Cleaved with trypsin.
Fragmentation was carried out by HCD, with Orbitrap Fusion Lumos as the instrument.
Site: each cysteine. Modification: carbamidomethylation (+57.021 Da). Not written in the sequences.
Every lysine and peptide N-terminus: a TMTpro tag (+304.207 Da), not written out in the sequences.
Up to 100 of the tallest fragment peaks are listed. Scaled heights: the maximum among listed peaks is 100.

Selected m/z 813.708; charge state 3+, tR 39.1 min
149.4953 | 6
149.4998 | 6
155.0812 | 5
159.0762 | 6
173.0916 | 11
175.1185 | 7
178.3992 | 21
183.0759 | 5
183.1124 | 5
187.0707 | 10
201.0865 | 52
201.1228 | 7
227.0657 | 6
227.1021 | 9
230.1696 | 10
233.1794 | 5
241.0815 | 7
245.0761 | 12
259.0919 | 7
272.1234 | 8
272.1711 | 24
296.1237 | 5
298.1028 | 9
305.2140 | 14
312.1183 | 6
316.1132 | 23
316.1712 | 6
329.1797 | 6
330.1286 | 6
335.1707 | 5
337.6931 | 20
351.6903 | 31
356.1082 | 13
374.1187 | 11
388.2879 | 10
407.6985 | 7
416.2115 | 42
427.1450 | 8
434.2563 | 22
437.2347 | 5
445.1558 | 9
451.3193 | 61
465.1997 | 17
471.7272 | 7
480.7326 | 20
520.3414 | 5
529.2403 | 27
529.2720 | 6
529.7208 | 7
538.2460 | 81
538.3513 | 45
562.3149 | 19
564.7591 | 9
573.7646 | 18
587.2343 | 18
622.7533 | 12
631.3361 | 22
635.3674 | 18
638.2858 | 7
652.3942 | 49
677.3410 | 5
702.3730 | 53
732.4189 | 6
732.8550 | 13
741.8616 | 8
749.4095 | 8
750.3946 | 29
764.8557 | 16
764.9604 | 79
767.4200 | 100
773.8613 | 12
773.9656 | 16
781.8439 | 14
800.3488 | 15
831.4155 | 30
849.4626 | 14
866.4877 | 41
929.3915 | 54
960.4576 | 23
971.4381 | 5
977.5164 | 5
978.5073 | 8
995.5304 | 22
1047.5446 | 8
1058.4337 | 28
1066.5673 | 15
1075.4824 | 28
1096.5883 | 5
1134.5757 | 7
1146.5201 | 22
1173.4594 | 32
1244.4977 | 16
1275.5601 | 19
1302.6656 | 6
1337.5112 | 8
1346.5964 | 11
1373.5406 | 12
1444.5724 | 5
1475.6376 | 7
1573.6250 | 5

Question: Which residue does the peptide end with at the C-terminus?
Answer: The residue is lysine (K).

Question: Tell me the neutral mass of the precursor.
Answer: 2438.102 Da [(m/z − 1.00728) × 3].

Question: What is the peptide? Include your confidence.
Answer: EQS[Phospho]AEEDAEAEVDNSK (0.99)

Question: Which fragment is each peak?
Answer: y1 = 451.3193, y2 = 538.3513, y3 = 652.3942, y4 = 767.4200, y5 = 866.4877, y6 = 995.5304, y7 = 1066.5673, b1 = 434.2563, b2 = 562.3149, b4 = 800.3488, b5 = 929.3915, b6 = 1058.4337, b7 = 1173.4594, b8 = 1244.4977, b9 = 1373.5406, b10 = 1444.5724, b11 = 1573.6250, y2-H2O = 520.3414, y3-NH3 = 635.3674, y4-H2O = 749.4095, y4-NH3 = 750.3946, y5-NH3 = 849.4626, y6-H2O = 977.5164, y6-NH3 = 978.5073, b3-H3PO4 = 631.3361, b4-H3PO4 = 702.3730, b5-H3PO4 = 831.4155, b6-H3PO4 = 960.4576, b7-H3PO4 = 1075.4824, b8-H3PO4 = 1146.5201, b9-H3PO4 = 1275.5601, b10-H3PO4 = 1346.5964, b11-H3PO4 = 1475.6376, int. DA-CO = 159.0762, int. AE-CO = 173.0916, int. AE-H2O = 183.0759, int. DA = 187.0707, int. AE = 201.0865, int. ED-H2O = 227.0657, int. EE-H2O = 241.0815, int. ED = 245.0761, int. EE = 259.0919, int. AEA = 272.1234, int. EDA-H2O = 298.1028, int. AEE-H2O = 312.1183, int. EDA = 316.1132, int. AEE = 330.1286, int. EED-H2O = 356.1082, int. EED = 374.1187, int. AEED = 445.1558, intact tag = 305.2140